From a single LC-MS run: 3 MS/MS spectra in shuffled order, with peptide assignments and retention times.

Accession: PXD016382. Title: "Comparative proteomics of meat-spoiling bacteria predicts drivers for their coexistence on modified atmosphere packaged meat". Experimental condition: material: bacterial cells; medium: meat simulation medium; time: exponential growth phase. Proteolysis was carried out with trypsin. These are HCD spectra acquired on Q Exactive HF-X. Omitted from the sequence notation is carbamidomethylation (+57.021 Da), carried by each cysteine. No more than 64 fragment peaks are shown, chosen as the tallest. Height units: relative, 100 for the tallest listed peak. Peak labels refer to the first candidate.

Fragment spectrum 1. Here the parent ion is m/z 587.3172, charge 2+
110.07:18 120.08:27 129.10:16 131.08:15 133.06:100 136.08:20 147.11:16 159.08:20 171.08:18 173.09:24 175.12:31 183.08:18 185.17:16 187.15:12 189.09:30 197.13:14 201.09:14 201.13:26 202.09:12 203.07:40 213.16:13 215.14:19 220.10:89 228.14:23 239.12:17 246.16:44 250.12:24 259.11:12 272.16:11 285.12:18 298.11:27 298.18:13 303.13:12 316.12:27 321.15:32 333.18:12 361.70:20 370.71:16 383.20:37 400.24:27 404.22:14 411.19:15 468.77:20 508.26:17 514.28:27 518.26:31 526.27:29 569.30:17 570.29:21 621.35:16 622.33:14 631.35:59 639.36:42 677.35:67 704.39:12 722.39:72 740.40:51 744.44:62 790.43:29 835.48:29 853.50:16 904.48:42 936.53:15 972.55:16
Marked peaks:
110.07 → Imm-H
133.06 → y1+
202.09 → y2-H2O+
203.07 → y2-NH3+
220.10 → y2+
239.12 → b2+
303.13 → y3-H2O+
321.15 → y3+
361.70 → b7-H2O++
370.71 → b7++
468.77 → b9-H2O++
508.26 → b5-H2O+
526.27 → b5+
621.35 → b6-H2O+
639.36 → b6+
722.39 → b7-H2O+
740.40 → b7+
835.48 → b8-H2O+
853.50 → b8+
936.53 → b9-H2O+
Peptide matches:
#1 HTTSVLTITSN (prob. 0.99)
Elution time: 41.8 minutes

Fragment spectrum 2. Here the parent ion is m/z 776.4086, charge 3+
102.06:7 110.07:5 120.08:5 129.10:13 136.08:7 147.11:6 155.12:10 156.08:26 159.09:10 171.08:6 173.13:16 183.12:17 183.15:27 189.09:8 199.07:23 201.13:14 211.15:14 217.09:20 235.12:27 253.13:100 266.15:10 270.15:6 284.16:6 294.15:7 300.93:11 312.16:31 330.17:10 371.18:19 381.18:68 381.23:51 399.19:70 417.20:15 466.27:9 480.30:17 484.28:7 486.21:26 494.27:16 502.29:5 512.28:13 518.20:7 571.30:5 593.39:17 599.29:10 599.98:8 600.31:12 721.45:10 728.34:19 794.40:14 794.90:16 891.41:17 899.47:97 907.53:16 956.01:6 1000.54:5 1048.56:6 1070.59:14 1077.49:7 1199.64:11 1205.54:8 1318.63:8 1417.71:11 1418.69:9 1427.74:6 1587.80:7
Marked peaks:
102.06 → a1+
110.07 → Imm-H
136.08 → Imm-Y
156.08 → y1+
159.09 → Imm-W
173.13 → SL-CO internal
183.12 → SL-H2O internal
183.15 → IP-CO internal
189.09 → a2+
199.07 → b2-H2O+
201.13 → SL internal
211.15 → IP internal
217.09 → b2+
235.12 → y2-H2O+
253.13 → y2+
312.16 → b3-H2O+
330.17 → b3+
381.23 → y3+
399.19 → b4-H2O+
417.20 → b4+
480.30 → y4+
486.21 → PICD internal
512.28 → b5-H2O+
518.20 → CDLE internal
593.39 → y5+
599.29 → PICDL internal
721.45 → y6+
728.34 → PICDLE internal
794.40 → y12++
794.90 → y12++ M+1
899.47 → y14++
907.53 → y7+
956.01 → y15++
1070.59 → y8+
1199.64 → y9+
1427.74 → y11+
1587.80 → y12+
Peptide matches:
#1 ESLSIPICDLEYWQLVKPH (prob. 0.99)
Elution time: 62.0 minutes

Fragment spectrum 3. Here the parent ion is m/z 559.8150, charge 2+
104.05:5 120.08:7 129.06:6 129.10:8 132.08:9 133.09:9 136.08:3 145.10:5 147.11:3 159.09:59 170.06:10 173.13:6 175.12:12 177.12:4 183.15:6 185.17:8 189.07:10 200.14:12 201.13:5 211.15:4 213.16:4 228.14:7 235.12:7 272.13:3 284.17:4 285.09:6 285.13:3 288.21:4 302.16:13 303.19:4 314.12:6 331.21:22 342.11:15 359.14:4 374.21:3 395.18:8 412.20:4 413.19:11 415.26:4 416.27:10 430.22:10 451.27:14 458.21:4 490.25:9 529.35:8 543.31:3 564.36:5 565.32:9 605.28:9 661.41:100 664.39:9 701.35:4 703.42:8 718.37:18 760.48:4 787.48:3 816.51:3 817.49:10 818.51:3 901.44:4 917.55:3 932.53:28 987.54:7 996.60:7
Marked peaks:
136.08 → Imm-Y
159.09 → Imm-W
175.12 → y1+
183.15 → PI-CO internal
211.15 → PI internal
272.13 → N(+0.98)GV internal
285.09 → b2-NH3+
288.21 → y2+
331.21 → y5++
342.11 → b3-NH3+
359.14 → b3+
374.21 → PIY internal
430.22 → a4+
451.27 → y3+
458.21 → b4+
564.36 → y4+
661.41 → y5+
760.48 → y6+
932.53 → y8+
Peptide matches:
#1 WN(+0.98)GVPIYIR (prob. 0.99)
Elution time: 53.5 minutes